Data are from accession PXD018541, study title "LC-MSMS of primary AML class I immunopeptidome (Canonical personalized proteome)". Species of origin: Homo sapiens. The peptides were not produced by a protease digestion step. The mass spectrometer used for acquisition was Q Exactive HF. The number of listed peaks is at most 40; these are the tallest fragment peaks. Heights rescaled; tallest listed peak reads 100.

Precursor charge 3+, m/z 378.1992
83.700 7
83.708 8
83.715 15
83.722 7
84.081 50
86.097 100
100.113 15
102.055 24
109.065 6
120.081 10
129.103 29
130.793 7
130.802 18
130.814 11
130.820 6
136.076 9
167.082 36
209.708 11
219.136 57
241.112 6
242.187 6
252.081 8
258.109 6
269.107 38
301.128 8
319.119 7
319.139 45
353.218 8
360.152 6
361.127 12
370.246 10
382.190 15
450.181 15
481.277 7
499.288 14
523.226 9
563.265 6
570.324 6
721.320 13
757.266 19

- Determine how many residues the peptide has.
  Its length is 9 residues.

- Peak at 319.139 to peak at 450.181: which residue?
  It works out to 131.042, which fits methionine (M) (residue mass 131.040).

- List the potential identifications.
  KLQEALMHY [99%]

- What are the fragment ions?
    84.081 imm. K-NH3
  86.097 imm. L/I
  102.055 imm. E
  136.076 imm. Y
  242.187 b2
  301.128 y2-H2O
  319.139 y2
  353.218 b3-NH3
  370.246 b3
  382.190 LMH internal
  450.181 y3
  481.277 b4-H2O
  499.288 b4
  563.265 y4
  570.324 b5

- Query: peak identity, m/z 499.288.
  Assignment for m/z 499.288: b4, i.e. the first 4 residues (KLQE), charge 1+.

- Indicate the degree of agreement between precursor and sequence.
  Theory gives m/z 378.1988; the error is then +1.0 ppm.